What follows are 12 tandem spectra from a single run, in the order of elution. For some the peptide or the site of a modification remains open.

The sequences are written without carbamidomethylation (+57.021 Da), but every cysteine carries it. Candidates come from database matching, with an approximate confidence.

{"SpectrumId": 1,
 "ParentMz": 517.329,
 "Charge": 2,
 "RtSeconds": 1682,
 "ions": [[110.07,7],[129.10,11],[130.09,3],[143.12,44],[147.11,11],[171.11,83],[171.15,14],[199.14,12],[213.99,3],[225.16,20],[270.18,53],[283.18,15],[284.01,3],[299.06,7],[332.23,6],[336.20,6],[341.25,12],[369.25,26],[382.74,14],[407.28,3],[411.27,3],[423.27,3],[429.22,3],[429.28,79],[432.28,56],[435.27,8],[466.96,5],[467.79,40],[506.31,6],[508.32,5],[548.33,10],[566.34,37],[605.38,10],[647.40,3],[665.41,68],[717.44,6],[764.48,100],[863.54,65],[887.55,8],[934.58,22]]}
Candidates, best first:
* VAVVVHPGKK (secure, 99%)
Peak assignments: 110.07 immonium H | 129.10 y1-H2O | 130.09 y1-NH3 | 143.12 a2 | 147.11 y1 | 171.11 b2 | 171.15 internal VV-CO | 199.14 internal VV | 270.18 b3 | 283.18 internal PGK | 332.23 y3 | 336.20 internal VVH | 341.25 a4 | 369.25 b4 | 382.74 y7++ | 411.27 y4-H2O | 429.28 y4 | 432.28 y8++ | 435.27 b9-H2O++ | 467.79 y9++ | 508.32 parent-H2O++ | 566.34 y5 | 605.38 b6 | 665.41 y6 | 764.48 y7 | 863.54 y8 | 887.55 b9 | 934.58 y9

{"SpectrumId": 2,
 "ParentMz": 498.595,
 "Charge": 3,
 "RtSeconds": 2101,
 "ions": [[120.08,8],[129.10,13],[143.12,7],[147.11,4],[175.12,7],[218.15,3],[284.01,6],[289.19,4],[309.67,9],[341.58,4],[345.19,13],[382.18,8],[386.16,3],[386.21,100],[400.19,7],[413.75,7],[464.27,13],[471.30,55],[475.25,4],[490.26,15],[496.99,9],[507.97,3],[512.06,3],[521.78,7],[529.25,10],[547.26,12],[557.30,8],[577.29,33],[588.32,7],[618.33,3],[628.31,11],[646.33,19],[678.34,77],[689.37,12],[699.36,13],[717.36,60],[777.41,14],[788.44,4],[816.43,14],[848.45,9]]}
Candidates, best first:
* ENRFVAVTSSNAAK (secure, 99%)
Peak assignments: 120.08 immonium F | 129.10 y1-H2O | 147.11 y1 | 218.15 y2 | 289.19 y3 | 382.18 b3-H2O | 400.19 b3 | 490.26 y5 | 529.25 b4-H2O | 547.26 b4 | 577.29 y6 | 618.33 a5 | 628.31 b5-H2O | 646.33 b5 | 678.34 y7 | 689.37 a6 | 699.36 b6-H2O | 717.36 b6 | 777.41 y8 | 788.44 a7 | 816.43 b7 | 848.45 y9

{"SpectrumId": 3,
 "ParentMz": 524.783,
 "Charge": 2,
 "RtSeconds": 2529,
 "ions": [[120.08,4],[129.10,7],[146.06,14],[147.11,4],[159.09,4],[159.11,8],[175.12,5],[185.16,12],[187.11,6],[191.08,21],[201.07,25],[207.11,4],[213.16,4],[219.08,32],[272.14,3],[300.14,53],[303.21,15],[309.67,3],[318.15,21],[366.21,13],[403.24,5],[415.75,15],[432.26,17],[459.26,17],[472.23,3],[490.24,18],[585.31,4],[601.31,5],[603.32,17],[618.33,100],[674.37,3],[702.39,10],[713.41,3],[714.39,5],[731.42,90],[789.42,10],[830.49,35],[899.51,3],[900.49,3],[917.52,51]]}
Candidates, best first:
* MSVIWEKGV (probable, 85%)
* something unlisted (outside chance, 15%)
Peak assignments: 159.09 immonium W | 191.08 a2 | 201.07 b2-H2O | 219.08 b2 | 300.14 b3-H2O | 309.67 y5++ | 318.15 b3 | 366.21 y6++ | 415.75 y7++ | 432.26 y4 | 459.26 y8++ | 601.31 y5-NH3 | 618.33 y5 | 713.41 y6-H2O | 714.39 y6-NH3 | 731.42 y6 | 830.49 y7 | 899.51 y8-H2O | 900.49 y8-NH3 | 917.52 y8

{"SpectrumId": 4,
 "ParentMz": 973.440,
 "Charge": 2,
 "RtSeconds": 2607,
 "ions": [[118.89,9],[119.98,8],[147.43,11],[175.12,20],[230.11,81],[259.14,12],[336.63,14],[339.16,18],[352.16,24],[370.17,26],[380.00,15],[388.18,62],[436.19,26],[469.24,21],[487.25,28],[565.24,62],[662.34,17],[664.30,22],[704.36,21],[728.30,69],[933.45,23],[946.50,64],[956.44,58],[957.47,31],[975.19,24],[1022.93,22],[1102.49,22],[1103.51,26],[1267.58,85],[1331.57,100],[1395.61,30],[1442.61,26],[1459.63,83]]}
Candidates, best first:
* ASTQVQGGDFNLYENM(ox)R (secure, 99%)
Peak assignments: 175.12 y1 | 230.11 internal TQ | 370.17 b4-H2O | 388.18 b4 | 436.19 y3 | 469.24 b5-H2O | 487.25 b5 | 565.24 y4 | 664.30 y5-CH4SO | 728.30 y5 | 1102.49 y8 | 1331.57 y11 | 1442.61 y12-NH3 | 1459.63 y12

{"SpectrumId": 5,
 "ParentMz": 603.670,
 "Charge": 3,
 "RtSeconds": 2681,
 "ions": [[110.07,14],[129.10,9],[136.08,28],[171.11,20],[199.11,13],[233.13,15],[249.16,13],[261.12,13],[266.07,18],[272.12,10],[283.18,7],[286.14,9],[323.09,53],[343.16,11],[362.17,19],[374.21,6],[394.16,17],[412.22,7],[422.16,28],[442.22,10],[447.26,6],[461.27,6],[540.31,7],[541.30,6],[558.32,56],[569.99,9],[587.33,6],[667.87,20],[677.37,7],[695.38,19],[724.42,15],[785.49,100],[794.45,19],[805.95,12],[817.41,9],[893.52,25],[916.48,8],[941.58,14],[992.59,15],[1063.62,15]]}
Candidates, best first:
* TPYLGDVAVVVHPGKKE (secure, 99%)
Peak assignments: 110.07 immonium H | 136.08 immonium Y | 171.11 a2 | 199.11 b2 | 233.13 internal PY-CO | 261.12 internal PY | 272.12 internal GDV | 283.18 internal PGK | 286.14 internal LGD | 343.16 internal GDVA | 362.17 b3 | 374.21 internal PYL | 447.26 y8++ | 461.27 y4 | 540.31 y5-H2O | 541.30 y5-NH3 | 558.32 y5 | 569.99 y16+++ | 667.87 y13++ | 677.37 y6-H2O | 695.38 y6 | 724.42 y14++ | 794.45 y7 | 805.95 y15++ | 817.41 b8 | 893.52 y8 | 916.48 b9 | 992.59 y9 | 1063.62 y10

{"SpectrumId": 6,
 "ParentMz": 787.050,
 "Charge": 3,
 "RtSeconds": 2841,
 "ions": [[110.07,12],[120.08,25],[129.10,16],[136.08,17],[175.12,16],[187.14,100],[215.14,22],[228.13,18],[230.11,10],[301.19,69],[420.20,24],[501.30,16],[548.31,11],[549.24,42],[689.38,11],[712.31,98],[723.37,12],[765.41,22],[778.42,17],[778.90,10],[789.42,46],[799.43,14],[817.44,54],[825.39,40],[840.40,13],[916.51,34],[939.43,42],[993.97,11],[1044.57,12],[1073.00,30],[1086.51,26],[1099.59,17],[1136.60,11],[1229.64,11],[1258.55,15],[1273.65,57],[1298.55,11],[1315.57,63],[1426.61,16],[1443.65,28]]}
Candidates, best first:
* KTISASTQVQGGDFNLYENMR (secure, 99%)
Peak assignments: 120.08 immonium F | 136.08 immonium Y | 175.12 y1 | 187.14 internal TI-CO | 215.14 internal TI | 228.13 internal QV | 230.11 internal TQ | 420.20 y3 | 501.30 b5 | 549.24 y4 | 689.38 b7 | 712.31 y5 | 799.43 b8-H2O | 817.44 b8 | 825.39 y6 | 916.51 b9 | 939.43 y7 | 1044.57 b10 | 1086.51 y8 | 1258.55 y10 | 1273.65 b13 | 1298.55 y11-NH3 | 1315.57 y11 | 1426.61 y12-NH3 | 1443.65 y12

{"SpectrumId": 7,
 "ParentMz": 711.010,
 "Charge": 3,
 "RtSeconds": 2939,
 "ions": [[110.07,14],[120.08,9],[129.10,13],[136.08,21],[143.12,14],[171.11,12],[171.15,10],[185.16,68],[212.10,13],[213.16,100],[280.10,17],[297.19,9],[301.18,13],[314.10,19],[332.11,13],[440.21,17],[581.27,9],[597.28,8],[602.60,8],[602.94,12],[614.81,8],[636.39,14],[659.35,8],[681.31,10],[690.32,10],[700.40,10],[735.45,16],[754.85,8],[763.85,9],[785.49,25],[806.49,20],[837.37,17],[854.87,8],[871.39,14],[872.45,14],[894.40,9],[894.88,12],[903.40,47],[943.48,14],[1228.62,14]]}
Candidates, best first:
* LVIPGGIDTSTHFHQTFM(ox)N (uncertain, 60%)
* something unlisted (uncertain, 40%)
Peak assignments: 110.07 immonium H | 120.08 immonium F | 143.12 internal GI-CO | 171.11 internal GI | 185.16 a2 | 212.10 internal PGG | 213.16 b2 | 280.10 y2 | 440.21 internal PGGID | 602.60 y16+++ | 854.87 y15++ | 894.40 y16-H2O++ | 894.88 y16-NH3++ | 903.40 y16++

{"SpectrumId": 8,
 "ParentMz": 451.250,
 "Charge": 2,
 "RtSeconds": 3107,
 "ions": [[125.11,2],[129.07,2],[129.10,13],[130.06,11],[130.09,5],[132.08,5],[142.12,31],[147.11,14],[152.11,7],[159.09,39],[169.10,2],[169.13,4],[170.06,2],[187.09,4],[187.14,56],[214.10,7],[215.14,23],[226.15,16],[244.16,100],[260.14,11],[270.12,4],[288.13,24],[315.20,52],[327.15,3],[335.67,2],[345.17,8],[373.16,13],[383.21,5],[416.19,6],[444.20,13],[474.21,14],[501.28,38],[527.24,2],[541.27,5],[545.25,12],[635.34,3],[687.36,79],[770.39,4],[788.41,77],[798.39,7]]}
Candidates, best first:
* ITWWAPK (secure, 99%)
Peak assignments: 129.10 y1-H2O | 130.09 y1-NH3 | 147.11 y1 | 159.09 immonium W | 169.10 internal AP | 187.14 a2 | 215.14 b2 | 226.15 y2-H2O | 244.16 y2 | 260.14 internal TW-CO | 270.12 internal TW-H2O | 288.13 internal TW | 315.20 y3 | 335.67 y5-NH3++ | 345.17 internal WW-CO | 373.16 internal WW | 383.21 b3-H2O | 444.20 internal WWA | 474.21 internal TWW | 501.28 y4 | 545.25 internal TWWA | 687.36 y5 | 770.39 y6-H2O | 788.41 y6

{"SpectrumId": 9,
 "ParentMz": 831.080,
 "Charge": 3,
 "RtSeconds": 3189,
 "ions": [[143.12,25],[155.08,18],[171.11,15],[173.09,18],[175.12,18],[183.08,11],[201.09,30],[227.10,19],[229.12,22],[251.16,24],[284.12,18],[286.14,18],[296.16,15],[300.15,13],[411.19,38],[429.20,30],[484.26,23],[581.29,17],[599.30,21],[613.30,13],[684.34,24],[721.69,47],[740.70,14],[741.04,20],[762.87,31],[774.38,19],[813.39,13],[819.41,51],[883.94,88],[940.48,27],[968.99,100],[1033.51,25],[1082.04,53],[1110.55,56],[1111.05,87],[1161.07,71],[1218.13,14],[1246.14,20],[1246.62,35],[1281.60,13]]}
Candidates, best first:
* GITGPEGIEISRPEELEAEATHR (probable, 90%)
Peak assignments: 143.12 a2 | 155.08 internal GP | 171.11 b2 | 173.09 internal AT | 175.12 y1 | 183.08 internal EA-H2O | 201.09 internal EA | 227.10 internal PE | 284.12 internal GPE | 300.15 internal EGI | 429.20 internal EGIE | 484.26 y4 | 613.30 y5 | 684.34 y6 | 740.70 y20+++ | 741.04 y20+++ iso1 | 762.87 y13++ | 774.38 b15-H2O++ | 813.39 y7 | 819.41 y14++ | 883.94 y15++ | 940.48 y16++ | 968.99 y17++ | 1033.51 y18++ | 1082.04 y19++ | 1110.55 y20++ | 1111.05 y20++ iso1 | 1161.07 y21++ | 1281.60 y11

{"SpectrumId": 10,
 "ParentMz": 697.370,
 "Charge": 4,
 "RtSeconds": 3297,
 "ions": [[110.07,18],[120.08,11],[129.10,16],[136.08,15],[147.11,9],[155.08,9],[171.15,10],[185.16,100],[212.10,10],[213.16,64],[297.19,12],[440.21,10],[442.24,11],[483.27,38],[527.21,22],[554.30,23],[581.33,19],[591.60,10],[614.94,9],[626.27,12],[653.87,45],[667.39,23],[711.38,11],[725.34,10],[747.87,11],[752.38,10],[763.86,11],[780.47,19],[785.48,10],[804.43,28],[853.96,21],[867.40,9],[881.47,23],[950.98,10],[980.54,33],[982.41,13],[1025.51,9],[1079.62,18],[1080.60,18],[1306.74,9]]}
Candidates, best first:
* LVGGTTMIIGHVLPDKETSLVDAYEK (probable, 90%)
Peak assignments: 110.07 immonium H | 129.10 y1-H2O | 136.08 immonium Y | 147.11 y1 | 185.16 a2 | 213.16 b2 | 747.87 y13++ | 881.47 b17++ | 950.98 y17++ | 1025.51 y9

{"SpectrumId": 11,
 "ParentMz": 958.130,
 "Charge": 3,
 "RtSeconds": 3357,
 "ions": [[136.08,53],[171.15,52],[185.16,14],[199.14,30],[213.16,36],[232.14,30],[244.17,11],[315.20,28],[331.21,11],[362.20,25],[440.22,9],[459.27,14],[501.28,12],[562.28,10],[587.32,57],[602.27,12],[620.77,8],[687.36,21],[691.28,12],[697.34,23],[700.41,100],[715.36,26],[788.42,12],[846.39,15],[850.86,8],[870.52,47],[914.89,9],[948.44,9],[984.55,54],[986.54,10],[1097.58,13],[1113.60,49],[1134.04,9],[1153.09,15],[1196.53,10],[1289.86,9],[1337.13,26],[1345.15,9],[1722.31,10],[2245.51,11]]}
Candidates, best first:
* KVVNDDCTHEADVYIENGIIQQVGR (probable, 90%)
Peak assignments: 136.08 immonium Y | 171.15 internal VV-CO | 199.14 internal VV | 232.14 y2 | 331.21 y3 | 459.27 y4 | 587.32 y5 | 700.41 y6 | 870.52 y8 | 984.55 y9 | 1113.60 y10

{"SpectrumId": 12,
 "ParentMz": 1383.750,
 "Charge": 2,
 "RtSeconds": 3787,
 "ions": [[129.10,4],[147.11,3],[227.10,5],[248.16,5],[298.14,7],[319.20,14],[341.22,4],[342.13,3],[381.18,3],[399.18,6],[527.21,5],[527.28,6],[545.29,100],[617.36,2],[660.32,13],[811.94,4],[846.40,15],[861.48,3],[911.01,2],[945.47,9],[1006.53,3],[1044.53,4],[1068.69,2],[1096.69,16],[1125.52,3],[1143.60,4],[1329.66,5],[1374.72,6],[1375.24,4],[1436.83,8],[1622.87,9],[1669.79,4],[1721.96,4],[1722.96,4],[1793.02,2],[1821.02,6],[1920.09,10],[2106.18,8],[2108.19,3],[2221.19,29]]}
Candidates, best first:
* LYPRKGRIIPGADADVVVWDPEATK (probable, 90%)
Peak assignments: 129.10 y1-H2O | 147.11 y1 | 227.10 internal PE | 248.16 y2 | 298.14 internal PEA | 319.20 y3 | 342.13 internal DPE | 399.18 internal PEAT | 527.21 internal PGADAD | 527.28 y5-H2O | 545.29 y5 | 660.32 y6 | 846.40 y7 | 945.47 y8 | 1044.53 y9 | 1143.60 y10 | 1329.66 y12 | 1375.24 parent-NH3++ | 1669.79 y16 | 1722.96 b16

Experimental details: Source organism: Homo sapiens. The peptide ions were fragmented by HCD.